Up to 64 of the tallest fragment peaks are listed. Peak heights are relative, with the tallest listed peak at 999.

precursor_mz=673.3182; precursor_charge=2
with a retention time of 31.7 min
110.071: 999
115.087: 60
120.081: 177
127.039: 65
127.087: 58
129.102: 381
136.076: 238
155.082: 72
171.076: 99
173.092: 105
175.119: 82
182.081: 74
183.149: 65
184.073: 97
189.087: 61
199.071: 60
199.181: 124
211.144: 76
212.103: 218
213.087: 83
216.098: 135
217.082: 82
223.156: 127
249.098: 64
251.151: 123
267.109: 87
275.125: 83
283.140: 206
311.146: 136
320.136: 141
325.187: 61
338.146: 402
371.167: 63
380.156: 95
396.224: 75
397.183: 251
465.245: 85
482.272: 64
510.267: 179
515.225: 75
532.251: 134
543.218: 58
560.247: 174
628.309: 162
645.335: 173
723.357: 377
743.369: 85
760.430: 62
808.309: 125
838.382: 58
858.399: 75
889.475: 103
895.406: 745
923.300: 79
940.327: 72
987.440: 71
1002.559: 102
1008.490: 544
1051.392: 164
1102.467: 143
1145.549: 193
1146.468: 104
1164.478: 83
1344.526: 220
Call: AEHLGDFHRTY (99%)
PTMs: none
Precursor error: +0.6 ppm
Explained intensity: 47%
Bond coverage: 7 of 10
Taxon: Homo sapiens
Precursor neutral mass: 1344.622 Da
Residues the ladder does not order: A1-E2, F7-R9
Fragment annotation: 182.081 = y1 | 723.357 = y5 | 838.382 = y6 | 895.406 = y7 | 1008.490 = y8 | 1145.549 = y9 | 338.146 = b3 | 532.251 = b9^2 | 320.136 = b3-18 | 173.092 = a2 | 223.156 = int. HL-28 | 249.098 = int. EH-18 | 251.151 = int. HL | 267.109 = int. EH | 110.071 = imm H | 120.081 = imm F | 136.076 = imm Y

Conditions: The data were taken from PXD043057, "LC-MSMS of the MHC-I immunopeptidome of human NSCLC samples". Species of origin: Homo sapiens. Digestion: none; peptides measured without protease treatment. MS used: orbitrap.